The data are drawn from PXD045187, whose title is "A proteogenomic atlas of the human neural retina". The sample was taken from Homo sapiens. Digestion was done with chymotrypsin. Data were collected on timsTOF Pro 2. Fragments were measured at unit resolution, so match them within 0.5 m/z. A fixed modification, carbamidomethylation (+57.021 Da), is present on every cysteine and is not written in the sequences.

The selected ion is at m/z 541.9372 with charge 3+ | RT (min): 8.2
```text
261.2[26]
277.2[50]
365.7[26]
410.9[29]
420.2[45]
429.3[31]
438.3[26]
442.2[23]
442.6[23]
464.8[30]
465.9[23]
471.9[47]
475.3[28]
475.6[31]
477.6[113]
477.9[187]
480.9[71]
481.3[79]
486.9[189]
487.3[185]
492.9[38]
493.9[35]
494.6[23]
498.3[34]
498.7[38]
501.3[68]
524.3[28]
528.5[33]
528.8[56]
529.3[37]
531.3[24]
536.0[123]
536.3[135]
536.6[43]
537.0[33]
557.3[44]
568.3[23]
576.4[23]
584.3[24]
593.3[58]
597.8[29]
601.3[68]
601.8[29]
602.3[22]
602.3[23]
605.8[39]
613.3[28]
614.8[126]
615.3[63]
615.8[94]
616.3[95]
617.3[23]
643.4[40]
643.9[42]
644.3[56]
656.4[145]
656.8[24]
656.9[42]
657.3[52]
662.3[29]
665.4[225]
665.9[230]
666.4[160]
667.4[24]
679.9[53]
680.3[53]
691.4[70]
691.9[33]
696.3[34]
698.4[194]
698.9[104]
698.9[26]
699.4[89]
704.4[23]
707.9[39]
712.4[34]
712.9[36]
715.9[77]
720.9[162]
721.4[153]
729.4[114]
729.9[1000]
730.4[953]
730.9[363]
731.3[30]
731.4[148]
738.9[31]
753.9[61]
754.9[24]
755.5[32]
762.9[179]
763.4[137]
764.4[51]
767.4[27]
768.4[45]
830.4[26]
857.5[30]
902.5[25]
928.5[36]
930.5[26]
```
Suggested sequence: VESREKQAKGDTEF
Confidence: confident
PTMs: none
Formula: C68H110N20O26
Monoisotopic mass: 1622.7900 Da
Mass error: -0.1 ppm
Protein: Calcyclin-binding protein (CACYBP, Q9HB71)
Species: Homo sapiens
Peak labels: b13++ 729.9; b12++ 665.4; y12++ 698.4; b13+++ 487.3; y13++ 762.9; b13-H2O++ 720.9; b12-H2O++ 656.4; precursor-H2O+++ 536.3; b11++ 614.8; b6 729.4; b5 601.3; b8 928.5; y6 696.3; b7 857.5; y7 767.4